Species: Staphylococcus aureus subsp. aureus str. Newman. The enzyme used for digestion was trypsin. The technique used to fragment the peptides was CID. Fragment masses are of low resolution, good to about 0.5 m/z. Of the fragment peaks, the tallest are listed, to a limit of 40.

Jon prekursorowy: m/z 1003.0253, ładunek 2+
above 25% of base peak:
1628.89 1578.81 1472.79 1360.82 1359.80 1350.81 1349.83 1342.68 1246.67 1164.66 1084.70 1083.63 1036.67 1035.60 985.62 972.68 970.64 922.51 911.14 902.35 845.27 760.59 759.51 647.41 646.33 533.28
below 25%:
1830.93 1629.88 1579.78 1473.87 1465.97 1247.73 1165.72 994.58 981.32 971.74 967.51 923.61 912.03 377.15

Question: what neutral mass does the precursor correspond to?
Computed: 2004.036 Da. Method: (m/z − 1.00728) × 2.

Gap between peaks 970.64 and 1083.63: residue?
Difference 112.99, in line with leucine or isoleucine (L/I) (residue mass 113.08).

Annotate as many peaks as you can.
y3	377.15
y5	533.28
y6	646.33
y7	759.51
y8	922.51
y9	1035.60
y10	1164.66
y11	1349.83
y13	1578.81
y15++	911.14
y16++	967.51
b8	970.64
b9	1083.63
b10	1246.67
b11	1359.80
b12	1472.79
b14	1628.89
b16	1830.93
b11-NH3	1342.68
y6 iso1	647.41
y7 iso1	760.59
y8 iso1	923.61
b8 iso1	971.74
y9 iso1	1036.67
b9 iso1	1084.70
y10 iso1	1165.72
b10 iso1	1247.73
y11 iso1	1350.81
b11 iso1	1360.82
b12 iso1	1473.87
y13 iso1	1579.78
b14 iso1	1629.88

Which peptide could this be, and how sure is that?
1) ALNQNDK(+57.02)ELYILGVSDR	85%

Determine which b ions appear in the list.
b8, b9, b10, b11, b12, b14 and b16.

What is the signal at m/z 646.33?
The peak at m/z 646.33 belongs to y6, i.e. the last 6 residues (LGVSDR), charge 1+.

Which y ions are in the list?
y3, y5, y6, y7, y8, y9, y10, y11, y13, y15 and y16.

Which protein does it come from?
Anti-sigma-B factor antagonist (rsbV, P66837), residues 69 to 85.